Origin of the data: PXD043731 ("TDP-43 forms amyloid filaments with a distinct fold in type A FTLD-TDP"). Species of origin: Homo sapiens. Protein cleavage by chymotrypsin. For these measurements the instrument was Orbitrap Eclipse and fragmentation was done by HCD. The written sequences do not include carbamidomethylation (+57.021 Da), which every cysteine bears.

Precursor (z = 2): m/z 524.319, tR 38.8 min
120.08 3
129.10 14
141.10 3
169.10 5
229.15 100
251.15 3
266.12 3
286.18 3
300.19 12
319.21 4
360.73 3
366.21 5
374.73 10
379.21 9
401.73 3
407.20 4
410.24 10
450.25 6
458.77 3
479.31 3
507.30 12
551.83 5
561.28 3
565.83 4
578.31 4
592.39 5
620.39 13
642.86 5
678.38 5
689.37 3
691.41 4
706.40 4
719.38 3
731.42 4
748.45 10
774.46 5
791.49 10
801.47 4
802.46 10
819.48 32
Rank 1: KLQHIQAPL [99%]
Calculated monoisotopic mass: 1046.6237 Da
From protein: Thiol S-methyltransferase TMT1A (TMT1A, Q9H8H3)
Residues: 221-229
Protein's organism: Homo sapiens
Stretches of unproven order: K1-H4
Interpreted peaks: 229.15: y2, 819.48: b7, 620.39: b5, 300.19: y3, 507.30: b4, 374.73: b6++, 791.49: a7, 802.46: b7-NH3, 748.45: b6, 410.24: b7++, 379.21: LQH internal, 450.25: HIQA internal, 169.10: AP internal, 592.39: a5, 366.21: b6-NH3++, 731.42: b6-NH3, 801.47: b7-H2O, 251.15: HI internal, 458.77: b8++, 401.73: b7-NH3++, 141.10: AP-CO internal, 479.31: a4, 266.12: QH internal